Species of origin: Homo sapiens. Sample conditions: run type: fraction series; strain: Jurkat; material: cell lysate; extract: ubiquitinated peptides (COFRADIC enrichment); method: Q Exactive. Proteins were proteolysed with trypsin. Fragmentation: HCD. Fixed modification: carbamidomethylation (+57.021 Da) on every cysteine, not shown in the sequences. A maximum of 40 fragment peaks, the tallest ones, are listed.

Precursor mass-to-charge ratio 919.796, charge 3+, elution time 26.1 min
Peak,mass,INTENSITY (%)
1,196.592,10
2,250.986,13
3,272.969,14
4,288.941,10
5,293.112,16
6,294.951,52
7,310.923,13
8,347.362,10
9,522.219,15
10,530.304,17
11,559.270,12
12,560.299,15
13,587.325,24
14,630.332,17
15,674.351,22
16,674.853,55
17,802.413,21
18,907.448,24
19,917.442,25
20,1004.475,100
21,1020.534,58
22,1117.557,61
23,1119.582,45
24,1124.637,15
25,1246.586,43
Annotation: 530.304 is y6; 587.325 is y7 +G; 674.351 is y8 +S; 802.413 is y9 +Q; 917.442 is y10 +D; 1004.475 is y11 +S; 1117.557 is y12 +I; 1246.586 is y13 +E; 907.448 is b7; 1020.534 is b8 +L; 560.299 is b9^2 +V; 674.853 is b12^2 +TGA; 630.332 is b11-18^2; 293.112 is int. YE
Sequence: [Acetyl]-EEIHKDLLVTGAYEISDQSGGAGGLR
Conf.: very likely
Explained intensity: 70%
Bond coverage: 12 of 25
Precursor neutral mass: 2756.366 Da